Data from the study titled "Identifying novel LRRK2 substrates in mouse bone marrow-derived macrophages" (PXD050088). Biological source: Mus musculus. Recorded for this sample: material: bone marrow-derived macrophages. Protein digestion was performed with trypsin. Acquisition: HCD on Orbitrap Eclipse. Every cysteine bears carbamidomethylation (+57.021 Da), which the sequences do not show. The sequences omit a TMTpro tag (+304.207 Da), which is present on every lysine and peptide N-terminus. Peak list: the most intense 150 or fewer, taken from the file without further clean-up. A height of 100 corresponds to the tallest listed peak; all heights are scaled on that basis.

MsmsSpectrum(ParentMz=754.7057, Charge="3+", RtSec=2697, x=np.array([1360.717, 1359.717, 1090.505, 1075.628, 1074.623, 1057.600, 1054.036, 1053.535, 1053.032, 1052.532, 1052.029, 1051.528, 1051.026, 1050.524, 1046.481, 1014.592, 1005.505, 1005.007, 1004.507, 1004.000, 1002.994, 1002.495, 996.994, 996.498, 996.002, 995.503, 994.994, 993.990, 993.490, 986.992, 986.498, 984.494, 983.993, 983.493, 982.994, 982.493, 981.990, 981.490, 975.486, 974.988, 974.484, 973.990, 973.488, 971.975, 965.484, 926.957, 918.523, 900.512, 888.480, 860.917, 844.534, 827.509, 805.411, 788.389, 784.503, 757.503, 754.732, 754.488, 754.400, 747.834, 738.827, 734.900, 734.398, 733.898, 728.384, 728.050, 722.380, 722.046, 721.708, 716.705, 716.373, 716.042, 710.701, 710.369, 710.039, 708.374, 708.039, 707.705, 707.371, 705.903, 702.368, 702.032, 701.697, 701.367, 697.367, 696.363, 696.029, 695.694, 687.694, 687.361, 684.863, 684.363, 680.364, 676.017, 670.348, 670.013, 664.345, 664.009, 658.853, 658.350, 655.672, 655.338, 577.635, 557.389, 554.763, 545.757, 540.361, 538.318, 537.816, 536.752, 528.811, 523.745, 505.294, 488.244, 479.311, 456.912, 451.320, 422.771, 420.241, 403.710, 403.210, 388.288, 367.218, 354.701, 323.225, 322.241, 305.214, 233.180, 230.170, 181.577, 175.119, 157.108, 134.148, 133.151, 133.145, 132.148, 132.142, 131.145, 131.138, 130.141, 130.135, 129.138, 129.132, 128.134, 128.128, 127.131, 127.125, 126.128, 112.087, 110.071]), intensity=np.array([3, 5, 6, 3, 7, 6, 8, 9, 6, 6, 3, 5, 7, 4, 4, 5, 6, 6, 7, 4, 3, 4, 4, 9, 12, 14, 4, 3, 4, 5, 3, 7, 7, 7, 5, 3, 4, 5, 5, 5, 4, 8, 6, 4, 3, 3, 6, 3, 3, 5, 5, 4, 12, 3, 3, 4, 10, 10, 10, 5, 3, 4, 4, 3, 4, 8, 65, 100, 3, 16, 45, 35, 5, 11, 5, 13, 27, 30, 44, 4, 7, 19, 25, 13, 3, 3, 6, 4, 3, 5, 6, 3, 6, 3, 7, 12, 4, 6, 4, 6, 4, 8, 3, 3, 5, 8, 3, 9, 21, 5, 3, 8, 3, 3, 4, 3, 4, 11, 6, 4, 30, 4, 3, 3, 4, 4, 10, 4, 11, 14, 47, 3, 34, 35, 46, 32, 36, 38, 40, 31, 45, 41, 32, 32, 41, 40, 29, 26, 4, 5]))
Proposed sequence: DRGGDTS(ph)DTESSIIIRR (0.55); alternatively DRGGDT(ph)SDTESSIIIRR (0.45)
Protein match: Nuclear autoantigen Sp-100 (Sp100, O35892) | Protein positions: 308-324 | Species: Mus musculus | Neutral mass: 2261.095 Da
Ions assigned, assuming the first: y(1) at 175.119, y(4) at 557.389, y(6) at 757.503, y(7) at 844.534, y(7)++ at 422.771, y(9) at 1074.623, y(9)++ at 537.816, b(1) at 420.241, b(5) at 805.411, b(5)++ at 403.210, y(1)-H2O at 157.108, y(4)-NH3 at 540.361, y(7)-NH3 at 827.509, y(9)-NH3 at 1057.600, y(9)-H2O++ at 528.811, y(12)-H3PO4 at 1359.717, y(12)-H3PO4++ at 680.364, b(5)-NH3 at 788.389, b(7)-H3PO4++ at 488.244, b(8)-H3PO4 at 1090.505, b(8)-H3PO4++ at 545.757, b(12)-H3PO4++ at 747.834, b(14)-H3PO4++ at 860.917, b(16)-H3PO4++ at 995.503, precursor-H3PO4+++ at 722.046, R-NH3 immonium at 112.087, whole tag at 305.214, reporter at 126.128, reporter at 127.125, reporter at 127.131, reporter at 128.128, reporter at 128.134, reporter at 129.132, reporter at 129.138, reporter at 130.135, reporter at 130.141, reporter at 131.138, reporter at 131.145, reporter at 132.142, reporter at 132.148, reporter at 133.145, reporter at 133.151, reporter at 134.148, b(5)++ iso1 at 403.710, y(9)++ iso1 at 538.318, precursor-H3PO4+++ iso1 at 722.380, b(16)-H3PO4++ iso1 at 996.002, b(16)-H3PO4++ iso2 at 996.498, b(16)-H3PO4++ iso3 at 996.994, y(9) iso1 at 1075.628, y(12)-H3PO4 iso1 at 1360.717